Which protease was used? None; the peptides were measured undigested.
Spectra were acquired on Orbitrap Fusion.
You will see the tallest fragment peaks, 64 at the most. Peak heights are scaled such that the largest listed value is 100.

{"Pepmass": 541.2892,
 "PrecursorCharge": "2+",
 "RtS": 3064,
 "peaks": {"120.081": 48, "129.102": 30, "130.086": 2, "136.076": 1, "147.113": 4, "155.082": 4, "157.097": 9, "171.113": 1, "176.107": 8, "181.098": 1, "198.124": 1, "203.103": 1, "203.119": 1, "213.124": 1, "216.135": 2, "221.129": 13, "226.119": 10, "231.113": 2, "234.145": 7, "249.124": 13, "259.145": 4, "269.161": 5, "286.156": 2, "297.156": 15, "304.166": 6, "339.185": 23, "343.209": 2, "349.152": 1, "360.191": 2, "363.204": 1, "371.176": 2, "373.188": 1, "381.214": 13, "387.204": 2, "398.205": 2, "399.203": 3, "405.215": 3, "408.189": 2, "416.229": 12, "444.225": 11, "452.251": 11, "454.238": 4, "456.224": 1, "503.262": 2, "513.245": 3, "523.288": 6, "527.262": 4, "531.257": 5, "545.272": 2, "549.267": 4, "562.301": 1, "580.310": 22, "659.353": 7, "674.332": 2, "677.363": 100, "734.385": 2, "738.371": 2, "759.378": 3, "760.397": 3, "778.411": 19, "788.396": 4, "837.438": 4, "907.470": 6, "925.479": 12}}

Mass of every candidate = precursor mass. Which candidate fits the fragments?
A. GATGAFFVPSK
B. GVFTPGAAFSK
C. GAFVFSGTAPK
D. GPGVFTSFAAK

B, peptide GVFTPGAAFSK. A count of matched b and y ions gives 2 for A, 13 for B, 1 for C and 3 for D.

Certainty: 0.99
Peak labels:
120.081 → immonium F
129.102 → a(2)
130.086 → y(1)-NH3
147.113 → y(1)
155.082 → PG internal
157.097 → b(2)
216.135 → y(2)-H2O
221.129 → FT-CO internal
226.119 → PGA internal
231.113 → FT-H2O internal
234.145 → y(2)
249.124 → FT internal
286.156 → b(3)-H2O
297.156 → PGAA internal
304.166 → b(3)
339.185 → y(7)++
363.204 → y(3)-H2O
381.214 → y(3)
387.204 → b(4)-H2O
405.215 → b(4)
444.225 → PGAAF internal
452.251 → y(4)
454.238 → y(9)-H2O++
523.288 → y(5)
531.257 → PGAAFS internal
562.301 → y(6)-H2O
580.310 → y(6)
659.353 → y(7)-H2O
677.363 → y(7)
760.397 → y(8)-H2O
778.411 → y(8)
907.470 → y(9)-H2O
925.479 → y(9)